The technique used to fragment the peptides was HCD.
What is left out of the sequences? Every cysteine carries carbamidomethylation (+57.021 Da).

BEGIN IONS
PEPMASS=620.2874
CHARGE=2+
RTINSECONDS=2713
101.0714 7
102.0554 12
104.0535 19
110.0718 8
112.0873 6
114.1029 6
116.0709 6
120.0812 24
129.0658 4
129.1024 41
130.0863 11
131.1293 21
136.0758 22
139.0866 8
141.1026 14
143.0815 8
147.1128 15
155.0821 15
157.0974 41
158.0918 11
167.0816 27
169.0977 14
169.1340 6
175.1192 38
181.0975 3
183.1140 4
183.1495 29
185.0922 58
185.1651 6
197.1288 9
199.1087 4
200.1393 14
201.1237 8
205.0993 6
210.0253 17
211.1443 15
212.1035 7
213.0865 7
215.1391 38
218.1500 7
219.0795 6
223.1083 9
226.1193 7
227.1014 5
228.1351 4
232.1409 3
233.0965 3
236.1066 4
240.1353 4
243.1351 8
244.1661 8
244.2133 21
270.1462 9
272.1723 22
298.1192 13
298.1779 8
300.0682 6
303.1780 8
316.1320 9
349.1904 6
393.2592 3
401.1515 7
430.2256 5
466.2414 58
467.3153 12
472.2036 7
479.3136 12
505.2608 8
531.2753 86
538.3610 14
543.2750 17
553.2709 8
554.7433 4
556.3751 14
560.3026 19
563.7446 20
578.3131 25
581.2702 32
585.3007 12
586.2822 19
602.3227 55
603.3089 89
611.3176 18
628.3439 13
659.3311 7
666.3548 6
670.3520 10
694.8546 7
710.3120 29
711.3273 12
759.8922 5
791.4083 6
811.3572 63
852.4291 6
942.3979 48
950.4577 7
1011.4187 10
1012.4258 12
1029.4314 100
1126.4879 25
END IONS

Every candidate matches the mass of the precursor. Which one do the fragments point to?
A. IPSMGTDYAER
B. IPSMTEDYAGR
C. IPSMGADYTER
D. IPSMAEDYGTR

Choice B (IPSMTEDYAGR).

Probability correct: 0.99
Fragment assignments: 102.0554 imm(E) | 104.0535 imm(M) | 112.0873 imm(R-NH3) | 136.0758 imm(Y) | 158.0918 y1-NH3 | 175.1192 y1 | 183.1495 a2 | 211.1443 b2 | 232.1409 y2 | 298.1779 b3 | 303.1780 y3 | 316.1320 internal PSM | 466.2414 y4 | 554.7433 y10-H2O++ | 563.7446 y10++ | 581.2702 y5 | 710.3120 y6 | 811.3572 y7 | 942.3979 y8 | 1011.4187 y9-H2O | 1012.4258 y9-H2O isotope | 1029.4314 y9 | 1126.4879 y10